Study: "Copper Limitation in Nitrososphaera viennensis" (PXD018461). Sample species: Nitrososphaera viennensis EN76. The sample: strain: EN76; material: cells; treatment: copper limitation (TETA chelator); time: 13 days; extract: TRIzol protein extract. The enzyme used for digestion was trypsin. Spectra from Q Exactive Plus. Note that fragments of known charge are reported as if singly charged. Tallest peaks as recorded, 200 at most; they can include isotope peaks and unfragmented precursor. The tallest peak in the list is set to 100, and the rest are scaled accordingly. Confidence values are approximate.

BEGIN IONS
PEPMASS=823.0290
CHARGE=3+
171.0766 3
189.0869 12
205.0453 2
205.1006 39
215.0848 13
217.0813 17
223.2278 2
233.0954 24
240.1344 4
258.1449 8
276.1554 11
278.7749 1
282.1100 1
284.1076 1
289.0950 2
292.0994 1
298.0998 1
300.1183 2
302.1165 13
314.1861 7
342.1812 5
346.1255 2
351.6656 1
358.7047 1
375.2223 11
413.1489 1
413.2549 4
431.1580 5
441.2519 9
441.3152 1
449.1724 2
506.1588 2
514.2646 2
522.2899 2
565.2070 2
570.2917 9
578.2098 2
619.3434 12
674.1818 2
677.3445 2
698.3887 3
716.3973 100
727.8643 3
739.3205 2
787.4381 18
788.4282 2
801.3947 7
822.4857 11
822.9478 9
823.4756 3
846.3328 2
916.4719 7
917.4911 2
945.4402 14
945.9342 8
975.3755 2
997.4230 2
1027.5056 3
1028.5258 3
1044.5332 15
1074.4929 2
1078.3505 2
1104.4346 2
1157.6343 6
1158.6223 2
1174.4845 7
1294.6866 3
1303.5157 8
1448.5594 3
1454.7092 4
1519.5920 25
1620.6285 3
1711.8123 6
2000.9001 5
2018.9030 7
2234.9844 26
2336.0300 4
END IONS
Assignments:
276.1554  y2 +EK
375.2223  y3 +V
522.2899  y4 +F
619.3434  y5 +P
716.3973  y6 +P
358.7047  y6²⁺
787.4381  y7 +A
916.4719  y8 +E
1044.5332  y9 +Q
1157.6343  y10 +I
1294.6866  y11 +H
1454.7092  y12 +C[Carbamidomethyl]
727.8643  y12²⁺
801.3947  y13²⁺ +F
945.4402  y15²⁺ +C[Carbamidomethyl]Q
2018.9030  y16 +E
1074.4929  y17²⁺ +E
2234.9844  y18 +S
2336.0300  y19 +T
233.0954  b2 +MT
449.1724  b4 +SE
578.2098  b5 +E
258.1449  y2-H2O
698.3887  y6-H2O
1027.5056  y9-NH3
514.2646  y9-NH3²⁺
1711.8123  y14-H2O
2000.9001  y16-H2O
215.0848  b2-H2O
302.1165  b3-H2O
431.1580  b4-H2O
205.1006  a2
171.0766  int TS-H2O
189.0869  int TS
217.0813  int SE
289.0950  int C[Carbamidomethyl]Q
342.1812  int PPF
346.1255  int SEE
441.2519  int PPFV
506.1588  int SEEC[Carbamidomethyl]
565.2070  int EC[Carbamidomethyl]QF
570.2917  int PPFVE
945.9342  y15²⁺ iso1
Interpretation: MTSEEC[Carbamidomethyl]QFC[Carbamidomethyl]HIQEAPPFVEK
Assignment confidence: almost certain, 99%
Modifications: carbamidomethylation on C6 and carbamidomethylation on C9 | Backbone bonds with an ion: 17 of 19 | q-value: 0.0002 | Organism: Nitrososphaera viennensis | Residues the ladder does not order: C6-Q7, E19-K20